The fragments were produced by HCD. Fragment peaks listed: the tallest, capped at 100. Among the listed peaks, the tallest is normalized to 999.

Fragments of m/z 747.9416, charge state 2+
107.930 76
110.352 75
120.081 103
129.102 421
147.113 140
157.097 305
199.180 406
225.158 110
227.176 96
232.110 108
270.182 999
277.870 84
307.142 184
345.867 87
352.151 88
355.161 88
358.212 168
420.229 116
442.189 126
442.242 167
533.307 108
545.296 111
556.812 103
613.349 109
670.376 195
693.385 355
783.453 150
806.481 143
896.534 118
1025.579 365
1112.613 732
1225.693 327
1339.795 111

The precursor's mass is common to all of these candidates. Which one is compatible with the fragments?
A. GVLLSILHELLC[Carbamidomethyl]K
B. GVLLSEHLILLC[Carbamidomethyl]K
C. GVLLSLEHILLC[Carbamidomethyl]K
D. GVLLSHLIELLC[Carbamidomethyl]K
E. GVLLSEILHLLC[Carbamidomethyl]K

The answer is E.

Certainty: 99%
Matched peaks: 129.10 is a2, 147.11 is y1, 157.10 is b2, 199.18 is internal LL-CO, 227.18 is internal LL, 270.18 is b3, 307.14 is y2, 420.23 is y3, 533.31 is y4, 556.81 is y9 2+, 613.35 is y10 2+, 670.38 is y5, 783.45 is y6, 896.53 is y7, 1025.58 is y8, 1112.61 is y9, 1225.69 is y10